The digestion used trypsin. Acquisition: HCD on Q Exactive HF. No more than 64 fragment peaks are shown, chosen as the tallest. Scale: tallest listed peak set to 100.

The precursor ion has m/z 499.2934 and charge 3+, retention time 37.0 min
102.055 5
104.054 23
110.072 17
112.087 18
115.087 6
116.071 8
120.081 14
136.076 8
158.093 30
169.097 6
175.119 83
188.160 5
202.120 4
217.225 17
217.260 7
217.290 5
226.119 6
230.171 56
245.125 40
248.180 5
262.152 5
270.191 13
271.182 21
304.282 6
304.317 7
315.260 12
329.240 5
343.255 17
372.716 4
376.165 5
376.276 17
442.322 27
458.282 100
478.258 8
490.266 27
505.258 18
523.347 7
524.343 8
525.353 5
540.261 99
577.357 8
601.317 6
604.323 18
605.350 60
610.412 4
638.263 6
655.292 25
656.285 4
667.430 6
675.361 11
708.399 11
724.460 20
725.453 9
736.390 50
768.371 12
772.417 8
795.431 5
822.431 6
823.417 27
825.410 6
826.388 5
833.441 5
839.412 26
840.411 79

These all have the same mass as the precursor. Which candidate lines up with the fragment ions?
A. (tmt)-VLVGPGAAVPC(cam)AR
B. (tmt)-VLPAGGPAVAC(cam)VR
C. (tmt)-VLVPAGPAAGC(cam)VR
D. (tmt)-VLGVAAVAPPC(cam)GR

B = (tmt)-VLPAGGPAVAC(cam)VR.

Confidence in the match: 99%
Peak annotations: 112.087 (immonium R-NH3) | 158.093 (y1-NH3) | 175.119 (y1) | 230.171 (cleaved tag) | 329.240 (b1) | 442.322 (b2) | 505.258 (y4) | 604.323 (y5) | 610.412 (b4) | 667.430 (b5) | 675.361 (y6) | 724.460 (b6) | 772.417 (y7)